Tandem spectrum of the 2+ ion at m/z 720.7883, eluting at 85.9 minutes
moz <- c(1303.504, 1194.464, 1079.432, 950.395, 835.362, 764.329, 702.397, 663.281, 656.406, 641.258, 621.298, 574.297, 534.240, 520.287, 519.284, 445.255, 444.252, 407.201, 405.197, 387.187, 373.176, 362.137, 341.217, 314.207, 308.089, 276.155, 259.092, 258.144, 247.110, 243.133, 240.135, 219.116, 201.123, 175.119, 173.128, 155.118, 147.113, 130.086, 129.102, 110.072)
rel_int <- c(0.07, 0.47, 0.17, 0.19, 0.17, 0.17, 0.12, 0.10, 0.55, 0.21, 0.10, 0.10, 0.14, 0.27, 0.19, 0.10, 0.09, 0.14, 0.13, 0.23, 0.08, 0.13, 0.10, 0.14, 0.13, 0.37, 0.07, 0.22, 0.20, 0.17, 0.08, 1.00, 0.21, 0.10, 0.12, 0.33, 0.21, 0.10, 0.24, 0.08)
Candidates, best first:
1) M(ox)VDEDATEEEEK - 99%
PTMs: oxidation on M1
Precursor mass error: +0.7 ppm
Bond coverage: 10 of 11
Protein match: Complexin-4a (cplx4a, Q08BK6)
Neutral mass: 1439.562 Da
Annotated peaks: y1 +K (147.113) | y2 +E (276.155) | y3 +E (405.197) | y4 +E (534.240) | y5 +E (663.281) | y6 +T (764.329) | y7 +A (835.362) | y8 +D (950.395) | y9 +E (1079.432) | y10 +D (1194.464) | b2 +M(ox)V (247.110) | b3 +D (362.137) | y1-H2O (129.102) | y1-NH3 (130.086) | y2-H2O (258.144) | y3-H2O (387.187) | a2 (219.116) | internal-EE (259.092)

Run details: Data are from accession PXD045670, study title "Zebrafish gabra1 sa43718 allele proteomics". Organism(s): Danio rerio. The sample: material: whole brain homogenate. Digestion of the proteins employed trypsin. Mass spectrometer: Q Exactive.